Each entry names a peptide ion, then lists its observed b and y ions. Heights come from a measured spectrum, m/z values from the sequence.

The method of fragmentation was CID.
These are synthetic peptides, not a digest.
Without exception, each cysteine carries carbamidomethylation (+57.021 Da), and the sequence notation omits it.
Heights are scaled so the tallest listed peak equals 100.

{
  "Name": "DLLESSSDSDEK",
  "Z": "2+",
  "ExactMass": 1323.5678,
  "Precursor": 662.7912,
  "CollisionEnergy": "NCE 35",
  "ions": [[229.118, 25, "b2"], [276.155, 5, "y2"], [340.640, 2, "y6++"], [342.202, 32, "b3"], [384.156, 6, "y7++"], [391.182, 7, "y3"], [427.672, 2, "y8++"], [471.245, 36, "b4"], [478.214, 10, "y4"], [492.194, 3, "y9++"], [548.736, 49, "y10++"], [558.277, 21, "b5"], [593.241, 17, "y5"], [605.278, 8, "y11++"], [645.309, 63, "b6"], [680.273, 28, "y6"], [732.341, 5, "b7"], [767.305, 34, "y7"], [847.368, 7, "b8"], [854.337, 100, "y8"], [934.400, 5, "b9"], [983.380, 90, "y9"], [1049.427, 6, "b10"], [1096.464, 38, "y10"], [1178.469, 15, "b11"]]
}

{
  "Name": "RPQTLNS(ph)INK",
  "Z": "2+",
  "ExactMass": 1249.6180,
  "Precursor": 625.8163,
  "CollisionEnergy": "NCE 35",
  "ions": [[254.161, 100, "b2"], [261.156, 25, "y2"], [298.679, 4, "b5++"], [328.144, 4, "y5++"], [355.701, 5, "b6++"], [374.240, 12, "y3"], [382.220, 10, "b3"], [384.686, 4, "y6++"], [435.210, 4, "y7++"], [439.200, 4, "b7++"], [483.267, 13, "b4"], [495.742, 16, "b8++"], [499.239, 10, "y8++"], [541.238, 18, "y4"], [547.766, 16, "y9++"], [552.763, 29, "b9++"], [596.352, 64, "b5"], [655.281, 5, "y5"], [710.394, 16, "b6"], [768.365, 5, "y6"], [869.413, 24, "y7"], [877.393, 2, "b7"], [990.477, 5, "b8"], [997.471, 16, "y8"], [1094.524, 3, "y9"], [1104.520, 24, "b9"]]
}

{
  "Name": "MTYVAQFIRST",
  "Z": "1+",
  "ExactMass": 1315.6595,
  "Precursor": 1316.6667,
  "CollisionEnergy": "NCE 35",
  "ions": [[476.283, 3, "y4"], [495.227, 2, "b4"], [566.264, 3, "b5"], [623.351, 6, "y5"], [694.323, 6, "b6"], [751.410, 7, "y6"], [822.447, 7, "y7"], [841.391, 18, "b7"], [921.515, 7, "y8"], [954.475, 9, "b8"], [1084.579, 10, "y9"], [1110.576, 100, "b9"], [1185.626, 4, "y10"], [1197.609, 56, "b10"]]
}

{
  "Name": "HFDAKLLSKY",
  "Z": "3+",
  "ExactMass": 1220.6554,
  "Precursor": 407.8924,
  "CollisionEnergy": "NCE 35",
  "ions": [[182.081, 51, "y1"], [199.108, 10, "y3++"], [200.584, 10, "b3++"], [285.135, 8, "b2"], [300.150, 8, "b5++"], [310.176, 5, "y2"], [312.192, 15, "y5++"], [356.692, 21, "b6++"], [376.239, 10, "y6++"], [397.208, 23, "y3"], [400.162, 100, "b3"], [469.271, 3, "y8++"], [471.199, 15, "b4"], [510.292, 38, "y4"], [520.798, 38, "b9++"], [542.805, 13, "y9++"], [599.294, 26, "b5"], [623.376, 38, "y5"]]
}

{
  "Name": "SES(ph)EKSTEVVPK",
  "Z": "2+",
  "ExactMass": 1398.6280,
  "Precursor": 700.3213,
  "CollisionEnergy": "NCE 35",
  "ions": [[217.082, 3, "b2"], [244.166, 100, "y2"], [343.234, 21, "y3"], [384.080, 3, "b3"], [415.152, 11, "b7++"], [442.302, 13, "y4"], [444.263, 3, "y8++"], [508.785, 13, "y9++"], [513.123, 1, "b4"], [529.208, 6, "b9++"], [571.345, 7, "y5"], [578.742, 3, "b10++"], [592.284, 24, "y10++"], [627.268, 7, "b11++"], [641.218, 5, "b5"], [656.805, 4, "y11++"], [672.393, 20, "y6"], [728.250, 5, "b6"], [759.425, 28, "y7"], [829.298, 2, "b7"], [887.520, 13, "y8"], [958.340, 8, "b8"], [1016.562, 22, "y9"], [1057.409, 48, "b9"], [1156.477, 62, "b10"], [1183.561, 1, "y10"]]
}

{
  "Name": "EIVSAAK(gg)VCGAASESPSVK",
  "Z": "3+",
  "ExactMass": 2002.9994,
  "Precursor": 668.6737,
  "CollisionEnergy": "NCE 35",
  "ions": [[215.637, 2, "y4++"], [243.134, 9, "b2"], [259.153, 1, "y5++"], [323.674, 13, "y6++"], [333.213, 1, "y3"], [342.202, 10, "b3"], [367.190, 6, "y7++"], [402.709, 7, "y8++"], [407.227, 3, "b7++"], [429.234, 5, "b4"], [430.266, 26, "y4"], [438.227, 2, "y9++"], [456.761, 10, "b8++"], [466.738, 11, "y10++"], [500.271, 12, "b5"], [517.298, 30, "y5"], [536.776, 15, "b9++"], [546.753, 43, "y11++"], [565.287, 8, "b10++"], [571.309, 27, "b6"], [596.287, 36, "y12++"], [600.806, 15, "b11++"], [636.324, 31, "b12++"], [646.341, 58, "y6"], [679.840, 6, "b13++"], [717.356, 48, "y13++"], [733.373, 59, "y7"], [744.362, 13, "b14++"], [752.875, 71, "y14++"], [787.878, 6, "b15++"], [788.393, 64, "y15++"], [804.410, 37, "y8"], [813.446, 8, "b7"], [831.909, 100, "y16++"], [836.404, 6, "b16++"], [875.447, 9, "y9"], [879.920, 9, "b17++"], [881.444, 53, "y17++"], [912.515, 8, "b8"], [929.454, 15, "b18++"], [932.468, 13, "y10"], [937.986, 5, "y18++"], [1072.546, 2, "b9"], [1092.499, 4, "y11"], [1129.567, 2, "b10"], [1191.567, 1, "y12"], [1200.604, 1, "b11"], [1358.673, 1, "b13"]]
}

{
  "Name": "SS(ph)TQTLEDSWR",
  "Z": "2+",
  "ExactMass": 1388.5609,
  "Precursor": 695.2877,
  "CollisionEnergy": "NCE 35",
  "ions": [[255.038, 3, "b2"], [356.085, 3, "b3"], [361.198, 21, "y2"], [448.230, 96, "y3"], [453.719, 1, "y7++"], [484.144, 15, "b4"], [517.749, 9, "y8++"], [563.257, 100, "y4"], [568.273, 15, "y9++"], [585.192, 9, "b5"], [651.772, 44, "y10++"], [805.384, 64, "y6"], [827.318, 11, "b7"], [906.432, 81, "y7"], [942.345, 13, "b8"], [1029.377, 3, "b9"], [1034.490, 17, "y8"], [1135.538, 6, "y9"], [1215.457, 4, "b10"]]
}